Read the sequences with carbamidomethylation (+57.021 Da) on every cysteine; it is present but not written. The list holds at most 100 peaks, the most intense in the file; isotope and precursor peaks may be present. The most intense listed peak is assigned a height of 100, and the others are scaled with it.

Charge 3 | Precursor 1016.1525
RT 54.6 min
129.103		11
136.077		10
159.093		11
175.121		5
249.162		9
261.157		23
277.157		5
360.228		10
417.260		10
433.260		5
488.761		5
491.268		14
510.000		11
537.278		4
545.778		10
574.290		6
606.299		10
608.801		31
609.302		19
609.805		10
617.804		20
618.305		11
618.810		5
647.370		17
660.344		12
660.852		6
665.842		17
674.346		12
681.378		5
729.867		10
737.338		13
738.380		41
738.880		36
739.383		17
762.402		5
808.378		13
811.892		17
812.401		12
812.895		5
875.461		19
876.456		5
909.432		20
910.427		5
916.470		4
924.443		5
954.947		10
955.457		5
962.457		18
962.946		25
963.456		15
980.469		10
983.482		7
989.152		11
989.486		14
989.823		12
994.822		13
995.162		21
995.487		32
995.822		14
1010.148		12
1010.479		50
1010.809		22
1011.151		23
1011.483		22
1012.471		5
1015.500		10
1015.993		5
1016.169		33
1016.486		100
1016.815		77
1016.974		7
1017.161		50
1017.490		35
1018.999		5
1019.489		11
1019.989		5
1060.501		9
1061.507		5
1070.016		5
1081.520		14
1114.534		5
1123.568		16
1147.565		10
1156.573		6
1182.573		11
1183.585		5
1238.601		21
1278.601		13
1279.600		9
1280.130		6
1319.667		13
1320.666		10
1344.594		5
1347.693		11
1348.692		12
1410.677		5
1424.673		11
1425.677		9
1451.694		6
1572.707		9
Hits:
- RYLFTGHTNGSIQM[Oxidation]WDLTTAMDMVNK (almost certain, 99%)
Mods: oxidation on M14
Elemental formula: C132H204N36O41S3
Monoisotopic mass: 3045.4147 Da
Mass error: +6.9 ppm
Explained intensity: 49%
From protein: BTB/POZ domain-containing protein KCTD3 (KCTD3, Q9Y597)
Precursor neutral mass: 3045.436 Da
Matched peaks:
261.16: y2+
360.23: y3+
491.27: y4+
606.30: y5+
737.34: y6+
808.38: y7+
909.43: y8+
1010.48: y9+
1123.57: y10+
1238.60: y11+
1424.67: y12+
433.26: b3+
681.38: b5+
875.46: b7+
488.76: b8++
545.78: b9++
1147.57: b10+
574.29: b10++
617.80: b11++
1347.69: b12+
674.35: b12++
738.38: b13++
811.89: b14++
962.46: b16++
1019.00: b17++
1278.60: b22++
129.10: y1-H2O+
608.80: b11-H2O++
665.84: b12-NH3++
729.87: b13-NH3++
1060.50: b18-H2O++
994.82: p-CH4SO+++
1010.15: p-H2O+++
249.16: YL-CO internal
277.16: YL internal
136.08: immonium Y
159.09: immonium W
609.30: b11-H2O++ 13C
609.81: b11-H2O++ 13C2
618.31: b11++ 13C
618.81: b11++ 13C2
738.88: b13++ 13C
739.38: b13++ 13C2
876.46: b7+ 13C
910.43: y8+ 13C
995.16: p-CH4SO+++ 13C
1011.48: y9+ 13C
1348.69: b12+ 13C
1425.68: y12+ 13C

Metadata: The sample derives from Homo sapiens. Digestion protease: trypsin. Fragmentation by HCD.